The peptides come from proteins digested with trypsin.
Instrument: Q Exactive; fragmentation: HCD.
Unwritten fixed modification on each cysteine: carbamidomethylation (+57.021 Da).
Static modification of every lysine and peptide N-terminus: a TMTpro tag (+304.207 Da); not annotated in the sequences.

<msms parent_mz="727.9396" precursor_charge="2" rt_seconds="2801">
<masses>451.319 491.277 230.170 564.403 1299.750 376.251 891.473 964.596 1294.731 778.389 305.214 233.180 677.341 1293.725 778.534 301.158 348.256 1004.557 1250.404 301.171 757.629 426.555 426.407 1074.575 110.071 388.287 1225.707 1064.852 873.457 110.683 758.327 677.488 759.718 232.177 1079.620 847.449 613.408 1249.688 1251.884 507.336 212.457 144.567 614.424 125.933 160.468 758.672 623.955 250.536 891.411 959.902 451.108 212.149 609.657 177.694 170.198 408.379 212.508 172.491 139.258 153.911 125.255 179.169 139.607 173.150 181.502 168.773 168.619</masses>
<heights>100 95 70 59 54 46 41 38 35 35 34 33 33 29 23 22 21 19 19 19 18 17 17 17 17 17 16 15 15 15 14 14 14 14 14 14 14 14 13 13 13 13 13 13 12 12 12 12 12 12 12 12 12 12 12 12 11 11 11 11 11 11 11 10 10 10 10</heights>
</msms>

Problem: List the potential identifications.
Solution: ADGETILK
P(correct): 0.99
Other candidates: n/a

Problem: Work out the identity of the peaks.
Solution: 451.319 is y1, 564.403 is y2, 677.488 is y3, 778.534 is y4, 964.596 is y6, 1079.620 is y7, 376.251 is b1, 491.277 is b2, 677.341 is b4, 778.389 is b5, 891.473 is b6, 1004.557 is b7, 873.457 is b6-H2O, 348.256 is a1, 305.214 is tag ion

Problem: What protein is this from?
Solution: Spermine synthase (SMS, P52788), residues 17 to 24.

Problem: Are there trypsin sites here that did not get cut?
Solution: Count: 0.

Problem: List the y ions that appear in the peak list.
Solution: y1, y2, y3, y4, y6 and y7.